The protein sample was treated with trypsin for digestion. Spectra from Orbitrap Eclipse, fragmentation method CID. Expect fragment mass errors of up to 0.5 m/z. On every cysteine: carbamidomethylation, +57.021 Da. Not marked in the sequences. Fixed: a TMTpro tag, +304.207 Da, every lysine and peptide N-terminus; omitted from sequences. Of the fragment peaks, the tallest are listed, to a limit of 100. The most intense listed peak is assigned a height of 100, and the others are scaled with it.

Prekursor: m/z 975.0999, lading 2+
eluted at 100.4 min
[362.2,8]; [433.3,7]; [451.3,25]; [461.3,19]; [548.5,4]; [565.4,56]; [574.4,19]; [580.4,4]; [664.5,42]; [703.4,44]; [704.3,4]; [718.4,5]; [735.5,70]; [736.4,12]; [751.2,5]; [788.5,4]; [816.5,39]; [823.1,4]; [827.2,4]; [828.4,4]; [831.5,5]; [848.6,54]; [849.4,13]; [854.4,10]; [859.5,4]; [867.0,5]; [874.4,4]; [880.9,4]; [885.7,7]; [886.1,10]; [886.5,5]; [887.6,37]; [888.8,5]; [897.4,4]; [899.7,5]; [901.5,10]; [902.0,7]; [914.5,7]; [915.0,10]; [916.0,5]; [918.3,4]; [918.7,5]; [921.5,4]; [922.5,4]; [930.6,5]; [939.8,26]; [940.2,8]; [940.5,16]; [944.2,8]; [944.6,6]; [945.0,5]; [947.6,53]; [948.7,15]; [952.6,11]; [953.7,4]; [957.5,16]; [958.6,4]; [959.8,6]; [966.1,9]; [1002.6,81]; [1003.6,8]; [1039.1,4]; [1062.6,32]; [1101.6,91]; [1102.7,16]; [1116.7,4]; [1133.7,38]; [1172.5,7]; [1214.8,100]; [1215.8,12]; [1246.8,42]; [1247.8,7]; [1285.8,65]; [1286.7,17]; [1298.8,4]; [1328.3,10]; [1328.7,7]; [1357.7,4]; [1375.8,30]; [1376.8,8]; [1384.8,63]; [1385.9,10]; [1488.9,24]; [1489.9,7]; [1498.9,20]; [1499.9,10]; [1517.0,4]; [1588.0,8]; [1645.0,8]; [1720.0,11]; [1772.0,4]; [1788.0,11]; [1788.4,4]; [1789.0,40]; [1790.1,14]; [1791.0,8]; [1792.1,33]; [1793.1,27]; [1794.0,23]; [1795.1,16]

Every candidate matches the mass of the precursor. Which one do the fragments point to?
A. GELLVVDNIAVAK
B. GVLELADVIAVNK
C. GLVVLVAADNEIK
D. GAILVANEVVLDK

Final answer: B, GVLELADVIAVNK. Totals of matched b and y ions: 8 for A, 24 for B, 9 for C and 6 for D.

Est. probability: 99%
Marked peaks: 1214.8 (b_9) | 1101.6 (b_8) | 1002.6 (b_7) | 735.5 (y_4) | 1285.8 (b_10) | 1384.8 (b_11) | 565.4 (y_2) | 848.6 (y_5) | 947.6 (y_6) | 703.4 (b_4) | 664.5 (y_3) | 1246.8 (y_9) | 816.5 (b_5) | 1133.7 (y_8) | 887.6 (b_6) | 1062.6 (y_7) | 1375.8 (y_10) | 451.3 (y_1) | 1488.9 (y_11) | 1498.9 (b_12) | 574.4 (b_3) | 461.3 (b_2) | 1286.7 (b_10 13C) | 1102.7 (b_8 13C) | 948.7 (y_6 13C) | 849.4 (y_5 13C) | 1215.8 (b_9 13C) | 736.4 (y_4 13C) | 1499.9 (b_12 13C) | 1385.9 (b_11 13C) | 966.1 (precursor-18^2) | 362.2 (b_1) | 1003.6 (b_7 13C) | 1376.8 (y_10 13C) | 1588.0 (y_12) | 1247.8 (y_9 13C) | 1489.9 (y_11 13C) | 718.4 (y_4-17) | 930.6 (y_6-17) | 831.5 (y_5-17) | 888.8 (b_6 13C) | 1357.7 (y_10-18) | 704.3 (b_4 13C) | 1116.7 (y_8-17) | 788.5 (a_5)